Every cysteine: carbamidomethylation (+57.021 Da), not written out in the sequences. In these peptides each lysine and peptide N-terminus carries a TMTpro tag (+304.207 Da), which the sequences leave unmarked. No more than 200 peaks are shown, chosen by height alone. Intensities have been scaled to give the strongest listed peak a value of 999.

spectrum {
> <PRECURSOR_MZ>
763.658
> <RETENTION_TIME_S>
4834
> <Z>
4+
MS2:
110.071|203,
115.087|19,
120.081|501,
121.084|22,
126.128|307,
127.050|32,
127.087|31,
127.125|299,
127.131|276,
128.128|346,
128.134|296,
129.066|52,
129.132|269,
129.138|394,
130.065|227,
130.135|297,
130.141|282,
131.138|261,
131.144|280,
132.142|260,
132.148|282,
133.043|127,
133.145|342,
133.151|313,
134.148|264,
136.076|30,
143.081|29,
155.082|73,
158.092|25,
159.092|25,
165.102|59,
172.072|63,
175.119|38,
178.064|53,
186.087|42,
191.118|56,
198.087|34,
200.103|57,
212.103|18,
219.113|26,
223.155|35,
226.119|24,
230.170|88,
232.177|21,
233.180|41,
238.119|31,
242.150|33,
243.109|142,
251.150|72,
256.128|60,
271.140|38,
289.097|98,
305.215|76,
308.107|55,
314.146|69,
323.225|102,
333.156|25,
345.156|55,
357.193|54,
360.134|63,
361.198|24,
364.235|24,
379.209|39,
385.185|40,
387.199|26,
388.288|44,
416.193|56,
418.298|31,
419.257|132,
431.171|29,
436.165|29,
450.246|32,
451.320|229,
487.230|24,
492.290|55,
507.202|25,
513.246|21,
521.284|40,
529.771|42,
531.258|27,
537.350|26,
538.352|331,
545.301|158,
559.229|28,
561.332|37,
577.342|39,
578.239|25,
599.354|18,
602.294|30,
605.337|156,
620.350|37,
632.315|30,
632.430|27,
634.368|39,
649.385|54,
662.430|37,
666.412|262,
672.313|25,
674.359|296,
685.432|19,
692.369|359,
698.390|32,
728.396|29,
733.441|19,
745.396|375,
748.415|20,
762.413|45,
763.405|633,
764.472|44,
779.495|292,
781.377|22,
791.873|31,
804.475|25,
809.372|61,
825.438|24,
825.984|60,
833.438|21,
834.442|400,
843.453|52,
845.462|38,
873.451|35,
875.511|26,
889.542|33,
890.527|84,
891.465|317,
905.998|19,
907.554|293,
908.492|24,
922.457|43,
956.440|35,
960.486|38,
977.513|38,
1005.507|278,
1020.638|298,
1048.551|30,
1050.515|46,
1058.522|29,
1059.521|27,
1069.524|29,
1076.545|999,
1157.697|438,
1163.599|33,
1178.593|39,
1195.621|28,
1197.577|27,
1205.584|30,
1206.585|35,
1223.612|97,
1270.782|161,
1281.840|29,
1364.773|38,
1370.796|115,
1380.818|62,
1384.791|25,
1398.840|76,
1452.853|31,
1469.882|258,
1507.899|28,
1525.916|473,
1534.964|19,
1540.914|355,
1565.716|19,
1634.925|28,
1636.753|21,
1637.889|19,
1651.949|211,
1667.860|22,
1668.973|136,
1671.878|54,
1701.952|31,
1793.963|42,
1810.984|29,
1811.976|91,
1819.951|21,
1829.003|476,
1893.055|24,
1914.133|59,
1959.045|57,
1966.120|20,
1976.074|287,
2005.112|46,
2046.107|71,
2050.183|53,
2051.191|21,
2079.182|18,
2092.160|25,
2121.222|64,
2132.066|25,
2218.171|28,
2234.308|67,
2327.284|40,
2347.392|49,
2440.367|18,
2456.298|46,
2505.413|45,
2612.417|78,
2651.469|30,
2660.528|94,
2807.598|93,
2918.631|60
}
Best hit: NWSAAGNAFCQAAQLHLQLQSK
How sure: 99%
PTMs: only the fixed ones | Calculated monoisotopic mass: 3050.6006 Da | Share of listed intensity explained: 74% | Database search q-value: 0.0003
Labelled peaks: imm. H at 110.07 | internal AA-CO at 115.09 | imm. F at 120.08 | imm. F M+1 at 121.08 | reporter ion at 126.13 | reporter ion at 127.13 | reporter ion at 127.13 | reporter ion at 128.13 | reporter ion at 128.13 | internal AG at 129.07 | reporter ion at 129.13 | reporter ion at 129.14 | reporter ion at 130.14 | reporter ion at 130.14 | reporter ion at 131.14 | reporter ion at 131.14 | reporter ion at 132.14 | reporter ion at 132.15 | imm. C(cam) at 133.04 | reporter ion at 133.15 | reporter ion at 133.15 | reporter ion at 134.15 | internal AA at 143.08 | internal NA-CO at 158.09 | imm. W at 159.09 | internal GN at 172.07 | internal NA at 186.09 | internal AF-CO at 191.12 | internal QA at 200.10 | internal AF at 219.11 | internal LH-CO at 223.16 | internal QL at 242.15 | internal AGN at 243.11 | internal LH at 251.15 | internal QAA at 271.14 | internal CQ at 289.10 | intact tag at 305.22 | internal FC at 308.11 | internal AAGN at 314.15 | internal NAF at 333.16 | internal WSA at 345.16 | internal CQA at 360.13 | internal LHL at 364.24 | internal QLH at 379.21 | internal WSAA at 416.19 | b_1 at 419.26 | internal CQAA at 431.17 | internal FCQ at 436.17 | internal AQLH at 450.25 | y_1 at 451.32 | internal QLHL at 492.29 | internal AFCQ at 507.20 | y_2 at 538.35 | a_2 at 577.34 | b_2 at 605.34 | y_3-NH3 at 649.39 | y_3 at 666.41 | b_3-H2O at 674.36 | b_3 at 692.37 | b_4-H2O at 745.40 | y_4 at 779.50 | y_12-H2O++ at 825.98 | b_5 at 834.44 | b_6-H2O at 873.45 | y_5-H2O at 889.54 | y_5-NH3 at 890.53 | b_6 at 891.47 | y_13-H2O++ at 906.00 | y_5 at 907.55 | a_7 at 977.51 | b_7 at 1005.51 | y_6 at 1020.64 | a_8 at 1048.55 | b_8 at 1076.55 | y_7 at 1157.70 | a_9 at 1195.62 | b_9-NH3 at 1206.59 | b_9 at 1223.61 | y_8 at 1270.78 | y_9-H2O at 1380.82 | y_9 at 1398.84 | y_10-NH3 at 1452.85 | y_10 at 1469.88 | y_11 at 1540.91 | b_12-NH3 at 1565.72 | b_13-NH3 at 1636.75 | y_12-NH3 at 1651.95 | y_12 at 1668.97 | y_13-H2O at 1810.98 | y_13-NH3 at 1811.98 | y_13 at 1829.00 | y_14-NH3 at 1959.05 | y_14 at 1976.07 | y_17 at 2218.17

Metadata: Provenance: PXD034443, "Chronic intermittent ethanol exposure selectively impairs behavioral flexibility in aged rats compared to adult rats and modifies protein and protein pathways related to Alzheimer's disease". Origin (species): Rattus norvegicus. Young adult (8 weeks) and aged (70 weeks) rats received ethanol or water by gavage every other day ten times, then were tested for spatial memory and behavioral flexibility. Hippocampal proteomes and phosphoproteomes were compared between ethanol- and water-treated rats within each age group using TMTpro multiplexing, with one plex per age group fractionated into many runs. Sample details: material: hippocampus; time: young adult (8 weeks old at start); tmt mix: ethanol gavage and water gavage rats; fraction: 18. Proteolysis was carried out with trypsin. The mass spectrometer was Q Exactive HF.